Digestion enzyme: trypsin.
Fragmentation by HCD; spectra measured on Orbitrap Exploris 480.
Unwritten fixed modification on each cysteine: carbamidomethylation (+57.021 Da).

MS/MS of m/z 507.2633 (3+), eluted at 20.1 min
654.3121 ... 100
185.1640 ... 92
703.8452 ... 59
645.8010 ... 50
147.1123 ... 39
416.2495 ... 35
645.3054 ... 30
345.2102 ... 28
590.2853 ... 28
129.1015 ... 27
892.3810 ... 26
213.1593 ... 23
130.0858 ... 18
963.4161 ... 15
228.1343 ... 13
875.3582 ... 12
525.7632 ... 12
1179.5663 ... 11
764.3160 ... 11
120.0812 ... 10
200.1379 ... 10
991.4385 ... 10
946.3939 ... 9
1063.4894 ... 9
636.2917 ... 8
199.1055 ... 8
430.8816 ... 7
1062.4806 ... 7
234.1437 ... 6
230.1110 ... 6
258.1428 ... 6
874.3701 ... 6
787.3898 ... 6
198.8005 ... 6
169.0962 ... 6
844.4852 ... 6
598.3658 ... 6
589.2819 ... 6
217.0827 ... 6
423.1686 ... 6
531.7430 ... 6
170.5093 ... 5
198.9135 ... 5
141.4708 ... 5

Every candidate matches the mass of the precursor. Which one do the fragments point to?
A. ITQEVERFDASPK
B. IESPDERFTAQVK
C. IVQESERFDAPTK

Option: C; peptide: IVQESERFDAPTK. Matched b and y ions stand at 2 for A, 2 for B and 9 for C.

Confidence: 0.99
Annotation: 654.3121: y11++; 185.1640: a2; 703.8452: y12++; 645.8010: y11-NH3++; 147.1123: y1; 416.2495: y4; 645.3054: y11-H2O++; 345.2102: y3; 590.2853: y10++; 129.1015: y1-H2O; 213.1593: b2; 130.0858: y1-NH3; 228.1343: int(VQ); 525.7632: y9++; 1179.5663: y10; 120.0812: immonium F; 200.1379: int(VQ-CO); 199.1055: int(PT); 169.0962: int(AP); 217.0827: int(ES)